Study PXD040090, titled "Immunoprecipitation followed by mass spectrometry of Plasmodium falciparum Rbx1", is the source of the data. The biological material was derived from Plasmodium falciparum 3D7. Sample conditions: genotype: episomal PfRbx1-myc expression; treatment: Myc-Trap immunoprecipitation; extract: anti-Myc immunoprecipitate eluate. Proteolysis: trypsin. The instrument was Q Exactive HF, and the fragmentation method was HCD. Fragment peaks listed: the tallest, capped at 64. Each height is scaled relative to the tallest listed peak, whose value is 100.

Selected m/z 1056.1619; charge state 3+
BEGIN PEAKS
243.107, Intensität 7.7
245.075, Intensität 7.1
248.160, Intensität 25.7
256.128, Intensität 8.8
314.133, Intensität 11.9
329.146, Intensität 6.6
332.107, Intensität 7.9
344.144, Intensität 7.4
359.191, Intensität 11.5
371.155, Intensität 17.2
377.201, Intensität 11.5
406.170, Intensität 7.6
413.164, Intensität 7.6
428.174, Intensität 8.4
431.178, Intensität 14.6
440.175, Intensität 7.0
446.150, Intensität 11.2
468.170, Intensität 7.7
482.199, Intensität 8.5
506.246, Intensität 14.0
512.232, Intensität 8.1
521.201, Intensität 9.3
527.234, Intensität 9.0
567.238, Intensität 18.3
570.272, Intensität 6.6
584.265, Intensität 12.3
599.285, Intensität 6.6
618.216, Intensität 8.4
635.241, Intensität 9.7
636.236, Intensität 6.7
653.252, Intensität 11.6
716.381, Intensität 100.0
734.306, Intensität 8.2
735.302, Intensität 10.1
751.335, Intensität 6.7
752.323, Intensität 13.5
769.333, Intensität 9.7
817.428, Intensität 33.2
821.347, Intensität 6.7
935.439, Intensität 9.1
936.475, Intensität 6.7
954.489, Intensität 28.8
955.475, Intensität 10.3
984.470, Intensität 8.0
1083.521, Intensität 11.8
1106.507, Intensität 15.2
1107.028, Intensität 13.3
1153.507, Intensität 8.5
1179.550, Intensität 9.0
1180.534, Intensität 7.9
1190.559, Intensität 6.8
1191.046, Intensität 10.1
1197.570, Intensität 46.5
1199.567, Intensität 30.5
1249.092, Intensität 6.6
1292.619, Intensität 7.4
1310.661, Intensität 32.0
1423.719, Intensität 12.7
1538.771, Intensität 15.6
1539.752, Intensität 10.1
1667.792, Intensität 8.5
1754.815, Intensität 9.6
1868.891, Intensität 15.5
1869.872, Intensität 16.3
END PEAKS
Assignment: GQGPTDNVSVEDVNSEDIINEHTPLEETK
ID confidence: 99%
Mods: none
Elemental formula: C131H208N36O55
Error: +1.7 ppm
Share of listed intensity explained: 76%
Backbone bonds with an ion: 19 of 28
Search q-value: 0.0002
Taxon: Plasmodium falciparum
Observed mass: 3165.464 Da
Residues the ladder does not order: G1-G3, P4-N7, S9-V10, E11-D12, P24-L25, T28-K29
Identified fragments: y2 248.160, y3 377.201, y4 506.246, y6 716.381, y7 817.428, y8 954.489, y9 1083.521, y10 1197.570, y10++ 599.285, y11 1310.661, y12 1423.719, y13 1538.771, y14 1667.792, y15 1754.815, y16 1868.891, y17++ 984.470, y19++ 1106.507, y21++ 1199.567, y22++ 1249.092, b3 243.107, b8 769.333, y3-H2O 359.191, y8-H2O 936.475, y10-H2O 1179.550, y10-NH3 1180.534, y11-H2O 1292.619, y21-H2O++ 1190.559, y21-NH3++ 1191.046, b7-NH3 653.252, b8-H2O 751.335, b8-NH3 752.323, internal-ED 245.075, internal-GPT 256.128, internal-PTD 314.133, internal-DNV 329.146, internal-SED 332.107, internal-VED 344.144, internal-GPTD 371.155, internal-PTDN 428.174, internal-SVED 431.178, internal-NSED 446.150, internal-NEHT 482.199, internal-PLEET 570.272